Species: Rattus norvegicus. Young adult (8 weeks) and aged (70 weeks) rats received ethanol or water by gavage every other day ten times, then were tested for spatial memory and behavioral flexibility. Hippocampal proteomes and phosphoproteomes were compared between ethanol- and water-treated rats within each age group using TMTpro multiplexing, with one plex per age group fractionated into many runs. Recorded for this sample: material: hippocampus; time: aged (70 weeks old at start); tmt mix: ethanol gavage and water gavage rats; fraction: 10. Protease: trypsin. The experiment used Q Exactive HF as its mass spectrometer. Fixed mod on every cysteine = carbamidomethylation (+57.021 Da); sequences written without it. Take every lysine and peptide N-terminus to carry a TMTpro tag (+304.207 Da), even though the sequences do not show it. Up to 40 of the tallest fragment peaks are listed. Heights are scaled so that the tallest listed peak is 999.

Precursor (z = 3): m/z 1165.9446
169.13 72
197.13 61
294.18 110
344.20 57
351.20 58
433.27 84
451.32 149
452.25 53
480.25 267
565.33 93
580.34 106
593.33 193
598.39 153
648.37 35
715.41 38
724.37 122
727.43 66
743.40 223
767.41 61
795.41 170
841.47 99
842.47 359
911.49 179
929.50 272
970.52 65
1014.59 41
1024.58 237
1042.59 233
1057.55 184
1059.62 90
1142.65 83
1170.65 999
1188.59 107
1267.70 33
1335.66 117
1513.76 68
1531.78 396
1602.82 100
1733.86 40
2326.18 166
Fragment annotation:
451.32  y1 +K
598.39  y2 +F
727.43  y3 +E
841.47  y4 +N
970.52  y5 +E
1057.55  y6 +S
1188.59  y7 +M
1335.66  y8 +F
1531.78  y10 +PV
1602.82  y11 +A
1733.86  y12 +M
2326.18  y18
433.27  b1 +Q
580.34  b2 +F
743.40  b3 +Y
842.47  b4 +V
929.50  b5 +S
1042.59  b6 +I
1170.65  b7 +Q
1267.70  b8 +P
1513.76  y10-H2O
911.49  b5-H2O
1024.58  b6-H2O
715.41  a3
1014.59  a6
1142.65  a7
169.13  int. PV-CO
197.13  int. PV
294.18  int. PPV
344.20  int. PVF
351.20  int. PPVG
480.25  int. PPVGE
593.33  int. PPVGEL
Likeliest peptide: QFYVSIQPPVGELMAPVFMSENEFK (99%)
Elemental formula: C150[13C]14H249N31[15N]4O44S2; Theoretical neutral mass: 3494.8115 Da; Mass error: +0.1 ppm; Bond coverage: 19 of 24; Observed mass: 3494.812 Da; Order taken from the database: P9-L13, P16-V17